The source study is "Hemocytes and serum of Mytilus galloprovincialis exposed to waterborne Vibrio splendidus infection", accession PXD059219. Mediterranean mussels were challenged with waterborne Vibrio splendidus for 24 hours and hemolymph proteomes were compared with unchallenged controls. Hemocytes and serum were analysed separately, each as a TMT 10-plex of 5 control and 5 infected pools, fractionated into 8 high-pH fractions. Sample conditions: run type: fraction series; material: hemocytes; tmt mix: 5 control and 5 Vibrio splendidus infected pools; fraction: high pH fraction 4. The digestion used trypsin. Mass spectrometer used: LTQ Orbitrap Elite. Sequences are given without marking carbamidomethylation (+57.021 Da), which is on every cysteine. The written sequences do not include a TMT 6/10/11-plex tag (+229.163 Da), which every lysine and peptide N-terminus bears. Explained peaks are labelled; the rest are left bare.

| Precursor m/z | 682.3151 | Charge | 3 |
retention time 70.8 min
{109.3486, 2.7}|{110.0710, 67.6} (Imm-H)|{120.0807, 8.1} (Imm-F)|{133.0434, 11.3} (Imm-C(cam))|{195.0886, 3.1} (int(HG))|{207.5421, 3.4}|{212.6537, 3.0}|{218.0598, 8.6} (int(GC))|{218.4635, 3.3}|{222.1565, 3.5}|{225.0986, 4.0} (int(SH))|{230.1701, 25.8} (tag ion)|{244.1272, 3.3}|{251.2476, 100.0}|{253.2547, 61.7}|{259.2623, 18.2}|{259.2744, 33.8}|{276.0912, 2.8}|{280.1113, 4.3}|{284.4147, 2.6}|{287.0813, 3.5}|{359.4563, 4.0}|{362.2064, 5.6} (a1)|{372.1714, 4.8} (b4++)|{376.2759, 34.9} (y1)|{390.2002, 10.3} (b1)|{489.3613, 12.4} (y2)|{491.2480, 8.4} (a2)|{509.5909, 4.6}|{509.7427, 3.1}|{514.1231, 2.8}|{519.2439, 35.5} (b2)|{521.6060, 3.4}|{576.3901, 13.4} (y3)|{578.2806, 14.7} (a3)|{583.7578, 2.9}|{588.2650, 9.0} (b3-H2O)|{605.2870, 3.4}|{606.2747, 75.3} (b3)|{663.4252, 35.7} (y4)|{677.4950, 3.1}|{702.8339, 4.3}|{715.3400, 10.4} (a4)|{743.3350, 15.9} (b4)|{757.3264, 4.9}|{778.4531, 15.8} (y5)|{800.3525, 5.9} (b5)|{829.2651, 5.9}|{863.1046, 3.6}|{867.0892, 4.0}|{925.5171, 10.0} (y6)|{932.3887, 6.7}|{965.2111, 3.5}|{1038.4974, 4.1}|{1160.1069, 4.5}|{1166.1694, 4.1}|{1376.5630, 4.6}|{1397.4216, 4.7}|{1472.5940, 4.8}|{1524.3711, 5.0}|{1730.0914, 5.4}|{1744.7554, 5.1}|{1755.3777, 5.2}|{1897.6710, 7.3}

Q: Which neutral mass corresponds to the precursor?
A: Using (m/z − 1.00728) × 3, the mass is 2043.923 Da.

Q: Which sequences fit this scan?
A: CESHGCCFDSSIK [secure]